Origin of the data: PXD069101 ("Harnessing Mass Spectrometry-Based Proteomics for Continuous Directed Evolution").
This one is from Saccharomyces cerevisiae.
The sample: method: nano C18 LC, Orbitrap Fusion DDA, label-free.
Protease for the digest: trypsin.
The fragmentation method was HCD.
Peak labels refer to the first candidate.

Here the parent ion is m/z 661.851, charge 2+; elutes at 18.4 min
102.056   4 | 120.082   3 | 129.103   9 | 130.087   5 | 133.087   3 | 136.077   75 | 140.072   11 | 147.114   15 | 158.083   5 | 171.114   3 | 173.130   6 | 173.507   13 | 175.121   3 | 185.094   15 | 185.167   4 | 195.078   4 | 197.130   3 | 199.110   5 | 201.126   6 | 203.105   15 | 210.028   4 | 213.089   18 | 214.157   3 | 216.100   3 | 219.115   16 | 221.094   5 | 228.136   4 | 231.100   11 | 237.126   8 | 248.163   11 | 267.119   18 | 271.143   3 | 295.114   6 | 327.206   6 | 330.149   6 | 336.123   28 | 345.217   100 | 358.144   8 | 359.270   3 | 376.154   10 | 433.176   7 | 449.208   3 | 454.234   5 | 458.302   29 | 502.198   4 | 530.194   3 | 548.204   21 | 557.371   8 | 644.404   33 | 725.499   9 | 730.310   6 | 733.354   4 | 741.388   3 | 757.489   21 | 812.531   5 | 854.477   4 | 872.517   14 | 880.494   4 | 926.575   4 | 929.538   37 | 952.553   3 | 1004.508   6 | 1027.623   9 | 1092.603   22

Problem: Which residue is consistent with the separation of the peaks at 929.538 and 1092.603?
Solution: The observed gap, 163.065, agrees with the residue mass of tyrosine (Y), 163.063.

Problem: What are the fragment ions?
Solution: 147.11: y1 +K; 248.16: y2 +T; 345.22: y3 +P; 458.30: y4 +L; 557.37: y5 +V; 644.40: y6 +S; 757.49: y7 +L; 872.52: y8 +D; 929.54: y9 +G; 1092.60: y10 +Y; 231.10: b2 +ET; 129.10: y1-H2O; 130.09: y1-NH3; 327.21: y3-H2O; 213.09: b2-H2O; 376.15: b3-H2O; 433.18: b4-H2O; 548.20: b5-H2O; 102.06: a1; 203.11: a2; 171.11: internal PT-CO; 173.13: internal LS-CO; 199.11: internal PT; 201.13: internal LS; 221.09: internal YG; 336.12: internal YGD; 449.21: internal YGDL; 136.08: imm. Y

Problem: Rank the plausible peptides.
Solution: ETYGDLSVLPTK
Confidence: secure

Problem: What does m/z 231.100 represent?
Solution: m/z 231.100 is labelled b2, which refers to the first 2 residues (ET), charge 1+.

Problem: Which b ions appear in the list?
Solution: b2.